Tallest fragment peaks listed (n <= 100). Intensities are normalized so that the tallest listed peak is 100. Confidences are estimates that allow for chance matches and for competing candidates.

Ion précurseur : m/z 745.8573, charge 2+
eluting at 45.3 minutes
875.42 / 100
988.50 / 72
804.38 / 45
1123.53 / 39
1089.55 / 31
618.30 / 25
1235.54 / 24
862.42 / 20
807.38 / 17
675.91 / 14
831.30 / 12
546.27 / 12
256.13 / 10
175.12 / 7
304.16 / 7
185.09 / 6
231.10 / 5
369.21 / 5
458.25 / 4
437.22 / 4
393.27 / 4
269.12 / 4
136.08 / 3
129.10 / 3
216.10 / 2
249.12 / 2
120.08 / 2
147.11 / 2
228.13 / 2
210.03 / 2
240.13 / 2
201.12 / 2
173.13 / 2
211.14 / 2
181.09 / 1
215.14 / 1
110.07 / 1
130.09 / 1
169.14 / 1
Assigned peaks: {"y1": 175.12, "TI internal": 215.14, "SQ internal": 216.10, "y2": 304.16, "y4": 618.30, "y5": 804.38, "y6": 875.42, "y7": 988.50, "y8": 1089.55}
Potential peptides:
#1 EGSQTIAWWQER 0.99
Modifications: none
Formula: C66H95N19O21
Precursor error: +3.4 ppm
Explained intensity: 58%
Measured neutral mass: 1489.700 Da

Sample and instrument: The sample was taken from Chlamydomonas reinhardtii. Experimental condition: material: cells, membrane-enriched pellet; treatment: UV-B; time: 16 h; medium: High Salt Medium. Protein cleavage by trypsin. MS used: Q Exactive HF.